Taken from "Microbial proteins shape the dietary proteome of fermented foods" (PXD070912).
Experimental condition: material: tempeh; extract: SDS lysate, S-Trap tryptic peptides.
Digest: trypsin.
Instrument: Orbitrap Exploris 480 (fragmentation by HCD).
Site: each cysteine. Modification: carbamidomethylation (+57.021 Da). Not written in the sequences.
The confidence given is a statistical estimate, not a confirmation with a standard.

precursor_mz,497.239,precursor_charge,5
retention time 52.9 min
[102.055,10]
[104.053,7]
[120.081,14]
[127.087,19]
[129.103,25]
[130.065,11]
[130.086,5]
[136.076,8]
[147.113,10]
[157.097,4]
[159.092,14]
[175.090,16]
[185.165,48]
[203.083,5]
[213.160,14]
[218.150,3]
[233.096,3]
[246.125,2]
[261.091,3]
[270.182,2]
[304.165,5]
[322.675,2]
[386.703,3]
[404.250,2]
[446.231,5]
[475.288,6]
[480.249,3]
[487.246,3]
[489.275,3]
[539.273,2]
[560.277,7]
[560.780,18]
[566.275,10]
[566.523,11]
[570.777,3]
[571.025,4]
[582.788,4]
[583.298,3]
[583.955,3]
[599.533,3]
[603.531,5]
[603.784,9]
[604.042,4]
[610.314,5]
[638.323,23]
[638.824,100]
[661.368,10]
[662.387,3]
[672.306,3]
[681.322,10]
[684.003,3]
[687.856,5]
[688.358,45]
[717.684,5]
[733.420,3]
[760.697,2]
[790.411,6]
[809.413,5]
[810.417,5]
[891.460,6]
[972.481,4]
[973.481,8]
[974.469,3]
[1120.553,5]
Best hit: AMETGKDGKEAAESWTEWAKEK
Posterior probability: 99%
Alternatives: none
Formula: C107H164N28O38S; Theoretical neutral mass: 2481.1482 Da; Cleavages seen: 12 of 21; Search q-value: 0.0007; Observed mass: 2481.159 Da
Ions assigned:
  102.055 E immonium
  104.053 M immonium
  129.103 y1-H2O
  130.086 y1-NH3
  147.113 y1
  159.092 W immonium
  175.090 a2
  203.083 b2
  322.675 y5-NH3²⁺
  386.703 y6-H2O²⁺
  404.250 y3
  446.231 y7²⁺
  475.288 y4
  539.273 y8²⁺
  582.788 y9²⁺
  583.955 y15³⁺
  661.368 y5
  684.003 y18³⁺
  717.684 y19³⁺
  760.697 y20³⁺
  790.411 y6
  891.460 y7
Probably mixed in: IVGVFYKGNEYAK, 3+, precursor 496.60. Ions: b2 213.160, y2 218.150, b3 270.182, y6 681.322, y7 809.413, y8 972.481